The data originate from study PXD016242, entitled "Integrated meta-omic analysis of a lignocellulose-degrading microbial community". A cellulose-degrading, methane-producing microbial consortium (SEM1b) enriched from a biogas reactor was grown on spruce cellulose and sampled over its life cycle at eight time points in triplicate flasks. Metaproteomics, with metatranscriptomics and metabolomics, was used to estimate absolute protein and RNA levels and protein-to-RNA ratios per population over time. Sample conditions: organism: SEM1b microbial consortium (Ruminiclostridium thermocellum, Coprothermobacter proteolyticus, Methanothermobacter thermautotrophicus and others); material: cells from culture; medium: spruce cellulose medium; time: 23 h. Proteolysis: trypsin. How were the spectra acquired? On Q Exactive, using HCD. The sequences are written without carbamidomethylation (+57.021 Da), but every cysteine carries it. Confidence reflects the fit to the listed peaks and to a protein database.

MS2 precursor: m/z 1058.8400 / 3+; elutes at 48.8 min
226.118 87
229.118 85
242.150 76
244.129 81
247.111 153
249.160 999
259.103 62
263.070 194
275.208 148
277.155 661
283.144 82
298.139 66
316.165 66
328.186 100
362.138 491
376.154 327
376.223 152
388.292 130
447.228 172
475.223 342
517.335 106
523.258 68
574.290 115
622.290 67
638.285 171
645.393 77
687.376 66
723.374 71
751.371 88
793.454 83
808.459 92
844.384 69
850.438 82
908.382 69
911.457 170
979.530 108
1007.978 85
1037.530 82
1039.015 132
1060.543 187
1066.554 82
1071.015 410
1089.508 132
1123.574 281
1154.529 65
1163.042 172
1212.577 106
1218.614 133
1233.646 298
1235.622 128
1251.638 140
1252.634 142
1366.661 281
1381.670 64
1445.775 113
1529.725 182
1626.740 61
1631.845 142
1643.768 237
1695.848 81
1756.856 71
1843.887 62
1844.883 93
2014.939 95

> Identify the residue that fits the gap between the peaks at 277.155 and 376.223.
The interval measures 99.068 and matches valine (V), residue mass 99.068.

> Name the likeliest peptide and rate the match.
YIVM(ox)DLVFYGNSLNYDQGSGNYQELKK [0.99]

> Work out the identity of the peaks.
int(DL) (229.118); int(VM(ox)) (247.111); a2 (249.160); int(GNS) (259.103); int(M(ox)D) (263.070); y2 (275.208); b2 (277.155); int(DLV) (328.186); int(VM(ox)D) (362.138); int(M(ox)DL) (376.154); b3 (376.223); y3 (388.292); int(IVM(ox)D) (475.223); y4 (517.335); b4 (523.258); b5-CH4SO (574.290); b5 (638.285); y5 (645.393); b6-CH4SO (687.376); a6 (723.374); b6 (751.371); y6 (808.459); b7 (850.438); y8 (979.530); y18++ (1007.978); y9 (1066.554); y19++ (1089.508); y10 (1123.574); y20-NH3++ (1154.529); y20++ (1163.042); y21++ (1212.577); y11 (1251.638); y11 13C (1252.634); y12 (1366.661); y13 (1529.725); y14-NH3 (1626.740); y14 (1643.768); y15 (1756.856); y16 (1843.887); y16 13C (1844.883); y18 (2014.939)

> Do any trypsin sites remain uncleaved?
1 missed: after K26.